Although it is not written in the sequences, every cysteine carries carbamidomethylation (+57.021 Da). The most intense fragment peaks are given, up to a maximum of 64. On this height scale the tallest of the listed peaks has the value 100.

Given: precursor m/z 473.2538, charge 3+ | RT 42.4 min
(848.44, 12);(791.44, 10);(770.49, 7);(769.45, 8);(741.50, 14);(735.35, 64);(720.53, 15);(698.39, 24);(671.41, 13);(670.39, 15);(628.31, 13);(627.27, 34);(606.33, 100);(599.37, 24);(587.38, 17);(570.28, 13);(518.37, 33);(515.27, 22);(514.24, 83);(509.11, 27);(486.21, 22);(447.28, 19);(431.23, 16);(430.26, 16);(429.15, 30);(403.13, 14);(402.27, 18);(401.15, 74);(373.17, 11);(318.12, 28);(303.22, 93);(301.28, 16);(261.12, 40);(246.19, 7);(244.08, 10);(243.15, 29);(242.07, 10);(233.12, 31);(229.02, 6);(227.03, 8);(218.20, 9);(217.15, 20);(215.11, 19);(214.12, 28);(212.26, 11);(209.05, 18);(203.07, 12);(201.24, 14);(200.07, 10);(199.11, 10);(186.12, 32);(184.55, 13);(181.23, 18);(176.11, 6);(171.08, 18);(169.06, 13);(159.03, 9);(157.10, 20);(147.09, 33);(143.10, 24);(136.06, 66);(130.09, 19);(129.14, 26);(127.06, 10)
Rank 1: RDEIIAAMAQTAK [99%]
Mods: none | Chemical formula: C59H104N18O20S | Precursor mass error: +0.1 ppm | Bond coverage: 8 of 12 | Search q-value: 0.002 | Taxon: Mycolicibacterium smegmatis | Neutral mass: 1416.740 Da | Residues whose order the peaks leave open: R1-E3, Q10-A12
Interpreted peaks:
(848.44, 12) "unknown";(791.44, 10) "y8";(770.49, 7) "unknown";(769.45, 8) "b7";(741.50, 14) "unknown";(735.35, 64) "unknown";(720.53, 15) "unknown";(698.39, 24) "b6";(671.41, 13) "unknown";(670.39, 15) "unknown";(628.31, 13) "b5 13C";(627.27, 34) "b5";(606.33, 100) "unknown";(599.37, 24) "a5";(587.38, 17) "unknown";(570.28, 13) "unknown";(518.37, 33) "y5";(515.27, 22) "b4 13C";(514.24, 83) "b4";(509.11, 27) "unknown";(486.21, 22) "b9^2 or a4";(447.28, 19) "y4";(431.23, 16) "unknown";(430.26, 16) "unknown";(429.15, 30) "unknown";(403.13, 14) "unknown";(402.27, 18) "b3 13C";(401.15, 74) "b3";(373.17, 11) "a3";(318.12, 28) "unknown";(303.22, 93) "unknown";(301.28, 16) "unknown";(261.12, 40) "unknown";(246.19, 7) "unknown";(244.08, 10) "unknown";(243.15, 29) "unknown";(242.07, 10) "unknown";(233.12, 31) "unknown";(229.02, 6) "unknown";(227.03, 8) "unknown";(218.20, 9) "unknown";(217.15, 20) "unknown";(215.11, 19) "unknown";(214.12, 28) "unknown";(212.26, 11) "unknown";(209.05, 18) "unknown";(203.07, 12) "unknown";(201.24, 14) "b3^2";(200.07, 10) "unknown";(199.11, 10) "unknown";(186.12, 32) "unknown";(184.55, 13) "unknown";(181.23, 18) "unknown";(176.11, 6) "unknown";(171.08, 18) "unknown";(169.06, 13) "unknown";(159.03, 9) "unknown";(157.10, 20) "unknown";(147.09, 33) "y1";(143.10, 24) "unknown";(136.06, 66) "unknown";(130.09, 19) "unknown";(129.14, 26) "a1";(127.06, 10) "unknown"

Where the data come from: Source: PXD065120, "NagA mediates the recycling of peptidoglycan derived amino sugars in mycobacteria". Sample species: Mycolicibacterium smegmatis. Experimental condition: material: whole cells; medium: Middlebrook 7H9; time: mid-exponential phase (OD600 0.8); genotype: nagA deletion mutant. Digestion of the proteins employed trypsin. Run on Orbitrap Fusion. Fragment tolerance: 0.5 m/z.